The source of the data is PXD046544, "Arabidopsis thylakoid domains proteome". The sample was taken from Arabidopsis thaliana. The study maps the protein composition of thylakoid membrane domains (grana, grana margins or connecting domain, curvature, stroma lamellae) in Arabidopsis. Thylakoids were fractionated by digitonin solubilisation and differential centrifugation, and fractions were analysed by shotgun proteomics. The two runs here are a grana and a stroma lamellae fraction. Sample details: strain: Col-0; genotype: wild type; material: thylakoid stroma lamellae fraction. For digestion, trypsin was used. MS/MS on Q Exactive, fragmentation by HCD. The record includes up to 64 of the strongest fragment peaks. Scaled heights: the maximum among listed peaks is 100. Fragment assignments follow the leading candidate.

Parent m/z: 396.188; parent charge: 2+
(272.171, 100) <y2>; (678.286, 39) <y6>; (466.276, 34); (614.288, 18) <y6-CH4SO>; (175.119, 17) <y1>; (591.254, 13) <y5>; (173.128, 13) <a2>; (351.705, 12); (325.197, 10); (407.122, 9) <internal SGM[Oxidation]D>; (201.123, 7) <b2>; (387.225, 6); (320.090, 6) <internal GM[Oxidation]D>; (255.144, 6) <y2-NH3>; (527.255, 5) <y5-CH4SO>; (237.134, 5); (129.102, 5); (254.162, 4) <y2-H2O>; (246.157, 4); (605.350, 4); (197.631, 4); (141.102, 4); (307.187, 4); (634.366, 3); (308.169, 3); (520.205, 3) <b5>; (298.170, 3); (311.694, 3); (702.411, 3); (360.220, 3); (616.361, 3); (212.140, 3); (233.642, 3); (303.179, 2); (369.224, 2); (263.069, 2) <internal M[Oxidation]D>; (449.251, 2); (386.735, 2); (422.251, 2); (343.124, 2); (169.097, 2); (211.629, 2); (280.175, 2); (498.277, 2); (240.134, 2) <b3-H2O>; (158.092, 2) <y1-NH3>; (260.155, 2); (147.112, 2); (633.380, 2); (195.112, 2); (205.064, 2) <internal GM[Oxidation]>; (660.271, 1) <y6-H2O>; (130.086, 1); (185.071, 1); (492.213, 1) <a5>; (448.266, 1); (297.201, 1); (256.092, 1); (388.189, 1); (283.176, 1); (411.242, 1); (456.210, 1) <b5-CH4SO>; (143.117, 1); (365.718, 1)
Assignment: ISGM[Oxidation]DPR
Probability correct: 0.95
Explained intensity: 61%
Cleavages seen: 4 of 6
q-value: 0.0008
Precursor neutral mass: 790.361 Da